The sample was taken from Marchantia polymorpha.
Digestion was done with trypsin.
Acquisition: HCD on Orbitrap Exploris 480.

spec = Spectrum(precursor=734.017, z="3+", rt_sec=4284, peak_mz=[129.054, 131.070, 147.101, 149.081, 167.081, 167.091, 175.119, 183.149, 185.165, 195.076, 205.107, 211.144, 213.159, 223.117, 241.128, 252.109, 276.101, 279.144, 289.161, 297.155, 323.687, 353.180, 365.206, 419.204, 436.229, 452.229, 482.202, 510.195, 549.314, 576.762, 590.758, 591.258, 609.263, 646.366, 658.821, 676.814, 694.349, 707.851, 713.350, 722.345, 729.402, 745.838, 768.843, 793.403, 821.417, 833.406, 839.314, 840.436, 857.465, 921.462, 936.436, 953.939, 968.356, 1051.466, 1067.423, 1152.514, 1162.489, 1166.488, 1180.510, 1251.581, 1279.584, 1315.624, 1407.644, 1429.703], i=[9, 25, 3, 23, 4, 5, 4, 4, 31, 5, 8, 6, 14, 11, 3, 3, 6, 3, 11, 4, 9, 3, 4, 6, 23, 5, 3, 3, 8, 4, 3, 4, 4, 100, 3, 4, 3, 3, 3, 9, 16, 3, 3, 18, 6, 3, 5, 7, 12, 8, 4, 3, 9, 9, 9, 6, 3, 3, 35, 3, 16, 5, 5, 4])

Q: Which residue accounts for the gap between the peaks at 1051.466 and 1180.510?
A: The interval measures 129.044 and matches glutamate (E), residue mass 129.043.

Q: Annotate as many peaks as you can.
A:
ion	m/z
y1 +R	175.119
y3 +GG	289.161
y4 +F	436.229
y5 +L	549.314
y6 +P	646.366
y6^2	323.687
y7 +M[Oxidation]	793.403
y8 +Q	921.462
b2 +IV	213.159
b6	722.345
b7 +V	821.417
b8 +D	936.436
b9 +D	1051.466
b10 +E	1180.510
b10^2	590.758
b11 +V	1279.584
b12 +Q	1407.644
y4-17	419.204
y7-64	729.402
y8-64	857.465
y12-64	1315.624
b10-18	1162.489
a2	185.165
a6	694.349
a10	1152.514
a11	1251.581
int. PL-28	183.149
int. PL	211.144
int. NH	252.109
int. QM[Oxidation]	276.101
int. EENH	510.195
b10^2+i	591.258

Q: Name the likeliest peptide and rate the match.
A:
- IVEENHVDDEVQM[Oxidation]PLFGGR	0.99

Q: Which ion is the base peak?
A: m/z 646.366 = y6; the last 6 residues (PLFGGR), charge 1+.

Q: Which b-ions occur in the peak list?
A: b2, b6, b7, b8, b9, b10, b11 and b12.